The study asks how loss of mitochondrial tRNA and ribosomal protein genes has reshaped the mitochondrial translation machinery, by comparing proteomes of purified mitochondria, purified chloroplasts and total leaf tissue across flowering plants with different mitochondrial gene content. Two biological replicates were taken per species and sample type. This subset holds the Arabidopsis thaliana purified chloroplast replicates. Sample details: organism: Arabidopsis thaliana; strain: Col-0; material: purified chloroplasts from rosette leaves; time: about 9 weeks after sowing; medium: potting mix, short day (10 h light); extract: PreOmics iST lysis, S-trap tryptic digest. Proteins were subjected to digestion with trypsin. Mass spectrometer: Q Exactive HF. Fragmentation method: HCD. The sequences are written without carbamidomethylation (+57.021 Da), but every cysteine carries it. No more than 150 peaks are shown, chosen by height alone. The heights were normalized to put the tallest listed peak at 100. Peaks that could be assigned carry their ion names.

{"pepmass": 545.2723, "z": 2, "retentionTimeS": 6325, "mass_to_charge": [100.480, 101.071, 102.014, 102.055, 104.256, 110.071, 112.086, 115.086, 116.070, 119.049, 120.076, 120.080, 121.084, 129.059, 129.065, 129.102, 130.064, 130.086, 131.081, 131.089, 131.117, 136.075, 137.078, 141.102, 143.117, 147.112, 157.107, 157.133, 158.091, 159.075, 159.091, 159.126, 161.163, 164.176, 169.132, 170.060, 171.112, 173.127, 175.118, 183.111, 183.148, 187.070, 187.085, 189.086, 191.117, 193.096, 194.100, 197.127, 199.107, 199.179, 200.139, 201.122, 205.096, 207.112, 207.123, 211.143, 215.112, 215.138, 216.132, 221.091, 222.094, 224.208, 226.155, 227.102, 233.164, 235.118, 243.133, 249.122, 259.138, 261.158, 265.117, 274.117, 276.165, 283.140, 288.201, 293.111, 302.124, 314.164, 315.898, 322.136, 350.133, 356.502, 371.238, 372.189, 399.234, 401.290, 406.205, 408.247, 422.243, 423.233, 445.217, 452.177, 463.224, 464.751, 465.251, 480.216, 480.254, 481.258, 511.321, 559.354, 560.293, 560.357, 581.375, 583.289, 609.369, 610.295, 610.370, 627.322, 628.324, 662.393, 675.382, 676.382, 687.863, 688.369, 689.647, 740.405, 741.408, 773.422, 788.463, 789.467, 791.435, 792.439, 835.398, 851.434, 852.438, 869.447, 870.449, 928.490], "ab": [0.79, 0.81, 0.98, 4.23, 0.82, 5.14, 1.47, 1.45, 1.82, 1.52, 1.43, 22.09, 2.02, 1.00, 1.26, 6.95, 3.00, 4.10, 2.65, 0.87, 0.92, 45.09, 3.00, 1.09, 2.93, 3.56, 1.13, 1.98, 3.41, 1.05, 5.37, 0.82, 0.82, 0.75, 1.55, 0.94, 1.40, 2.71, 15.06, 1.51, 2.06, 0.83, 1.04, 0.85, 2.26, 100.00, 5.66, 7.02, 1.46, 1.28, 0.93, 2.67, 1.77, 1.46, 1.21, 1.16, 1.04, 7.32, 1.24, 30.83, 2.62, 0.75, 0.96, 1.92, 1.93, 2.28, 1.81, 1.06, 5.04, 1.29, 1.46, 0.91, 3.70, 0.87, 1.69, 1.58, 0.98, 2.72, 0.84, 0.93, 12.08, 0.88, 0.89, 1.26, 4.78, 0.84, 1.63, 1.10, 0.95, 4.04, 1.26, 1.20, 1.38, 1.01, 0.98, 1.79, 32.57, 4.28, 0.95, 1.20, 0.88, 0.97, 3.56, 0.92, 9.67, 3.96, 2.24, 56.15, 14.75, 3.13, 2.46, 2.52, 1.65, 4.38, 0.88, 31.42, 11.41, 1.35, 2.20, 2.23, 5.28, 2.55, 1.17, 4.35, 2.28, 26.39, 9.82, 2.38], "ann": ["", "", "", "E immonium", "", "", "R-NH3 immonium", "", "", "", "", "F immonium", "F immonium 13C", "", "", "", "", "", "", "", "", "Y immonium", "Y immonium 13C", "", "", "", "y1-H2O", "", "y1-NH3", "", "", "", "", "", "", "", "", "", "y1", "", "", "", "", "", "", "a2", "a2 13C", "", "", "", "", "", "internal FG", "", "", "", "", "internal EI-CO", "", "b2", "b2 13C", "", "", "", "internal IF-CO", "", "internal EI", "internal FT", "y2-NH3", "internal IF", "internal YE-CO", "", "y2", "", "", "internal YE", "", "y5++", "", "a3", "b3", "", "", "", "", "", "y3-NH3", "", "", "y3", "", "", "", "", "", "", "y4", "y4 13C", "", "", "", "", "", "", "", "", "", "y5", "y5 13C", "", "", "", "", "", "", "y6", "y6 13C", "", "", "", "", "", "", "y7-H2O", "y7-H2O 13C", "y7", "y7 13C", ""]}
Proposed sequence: GYEIFGFTR, 99%
Modifications: none
Molecular formula: C52H72N12O14
Error: +0.9 ppm
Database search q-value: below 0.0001